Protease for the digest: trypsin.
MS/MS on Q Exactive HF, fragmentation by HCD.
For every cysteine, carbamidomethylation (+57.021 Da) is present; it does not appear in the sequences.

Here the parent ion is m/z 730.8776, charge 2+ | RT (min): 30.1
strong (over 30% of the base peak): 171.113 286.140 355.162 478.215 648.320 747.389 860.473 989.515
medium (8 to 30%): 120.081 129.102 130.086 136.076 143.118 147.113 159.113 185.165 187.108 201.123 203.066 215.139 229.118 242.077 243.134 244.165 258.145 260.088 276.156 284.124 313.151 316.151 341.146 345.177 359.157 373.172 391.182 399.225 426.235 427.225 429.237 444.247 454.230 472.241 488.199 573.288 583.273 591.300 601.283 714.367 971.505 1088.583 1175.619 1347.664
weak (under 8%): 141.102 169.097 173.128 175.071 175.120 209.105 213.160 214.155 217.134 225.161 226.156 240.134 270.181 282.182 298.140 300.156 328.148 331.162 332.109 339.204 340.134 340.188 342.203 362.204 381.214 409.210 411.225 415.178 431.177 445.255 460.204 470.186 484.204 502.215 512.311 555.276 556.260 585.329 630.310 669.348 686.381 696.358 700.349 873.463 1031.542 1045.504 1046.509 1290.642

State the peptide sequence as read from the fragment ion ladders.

For the precursor at m/z 730.8776 in charge state 2+, the neutral mass is 1459.741 Da.

y-ion series, C-terminus onward, starting at 19.018 (water plus a proton):
y1 147.113: +128.095 = K
y2 276.156: +129.043 = E
y3 391.182: +115.026 = D
y4 478.215: +87.033 = S
y5 591.300: +113.085 = L/I
y6 648.320: +57.020 = G
y7 747.389: +99.069 = V
y8 860.473: +113.084 = L/I
y9 989.515: +129.042 = E
y10 1088.583: +99.068 = V
y11 1175.619: +87.036 = S
y12 1290.642: +115.023 = D
y13 1347.664: +57.022 = G
The gap from the last y ion to the whole peptide (MH+) is 113.08, which corresponds to L/I

b series, read from the N-terminus, beginning at a proton (1.007):
b2 171.113: +170.106 = a gap, perhaps A + V, or G + L/I
b3 286.140: +115.027 = D
b4 373.172: +87.032 = S
b5 472.241: +99.069 = V
b6 601.283: +129.042 = E
b7 714.367: +113.084 = L/I

We match the spectrum to LGDSVEIVGLSDEK, calculated mass 1459.741 Da. Telling L from I takes more than these masses.

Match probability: 99%
Matched peaks:
147.113  y1
276.156  y2
391.182  y3
478.215  y4
591.300  y5
648.320  y6
747.389  y7
860.473  y8
989.515  y9
1088.583  y10
1175.619  y11
1290.642  y12
1347.664  y13
171.113  b2
286.140  b3
373.172  b4
472.241  b5
601.283  b6
714.367  b7
129.102  y1-H2O
130.086  y1-NH3
460.204  y4-H2O
573.288  y5-H2O
630.310  y6-H2O
971.505  y9-H2O
355.162  b4-H2O
454.230  b5-H2O
583.273  b6-H2O
696.358  b7-H2O
143.118  a2
258.145  a3
345.177  a4
444.247  a5
159.113  internal SV-CO
169.097  internal SV-H2O
173.128  internal LS-CO
175.071  internal DS-CO
185.165  internal IV-CO
187.108  internal SV
201.123  internal LS
203.066  internal DS
213.160  internal IV
215.139  internal EI-CO
229.118  internal VE
242.077  internal GDS-H2O
243.134  internal EI
260.088  internal GDS
270.181  internal IVG
298.140  internal SVE-H2O
316.151  internal SVE
332.109  internal SDE
342.203  internal VEI
359.157  internal GDSV
399.225  internal EIVG
429.237  internal SVEI
431.177  internal DSVE